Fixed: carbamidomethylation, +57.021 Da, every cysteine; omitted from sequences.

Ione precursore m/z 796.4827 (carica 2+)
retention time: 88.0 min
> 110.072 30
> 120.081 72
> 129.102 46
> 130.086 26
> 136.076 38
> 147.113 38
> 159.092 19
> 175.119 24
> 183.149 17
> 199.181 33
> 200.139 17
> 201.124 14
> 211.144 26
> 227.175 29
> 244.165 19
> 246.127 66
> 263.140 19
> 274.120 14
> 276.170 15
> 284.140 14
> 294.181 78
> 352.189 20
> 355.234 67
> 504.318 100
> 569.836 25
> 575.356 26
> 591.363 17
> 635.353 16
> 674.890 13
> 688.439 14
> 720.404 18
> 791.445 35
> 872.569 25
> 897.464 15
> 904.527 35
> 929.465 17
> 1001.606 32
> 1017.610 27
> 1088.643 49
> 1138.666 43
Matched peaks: 147.113 y1 +K | 294.181 y2 +F | 504.318 y4 +PL | 575.356 y5 +A | 688.439 y6 +L | 872.569 y8 +AL | 1001.606 y9 +E | 1138.666 y10 +H | 569.836 y10(2+) | 227.175 b2 +LL | 355.234 b3 +Q | 591.363 b5 +VH | 720.404 b6 +E | 791.445 b7 +A | 904.527 b8 +L | 1017.610 b9 +L | 1088.643 b10 +A | 129.102 y1-H2O | 130.086 y1-NH3 | 276.170 y2-H2O | 674.890 y12-NH3(2+) | 199.181 a2 | 183.149 int. PL-CO | 211.144 int. PL | 110.072 imm. H | 120.081 imm. F
Assignment: LLQVHEALLAPLFK - secure
Mass error: +0.7 ppm; Explained intensity: 75%; Bonds covered: 11 of 13

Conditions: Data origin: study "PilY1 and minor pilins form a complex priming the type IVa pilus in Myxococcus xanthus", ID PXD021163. Organism(s): Myxococcus xanthus DK 1622. Conditions of this sample: strain: DK1622 derivative. The proteins had been digested by trypsin. The mass spectrometer was Q Exactive.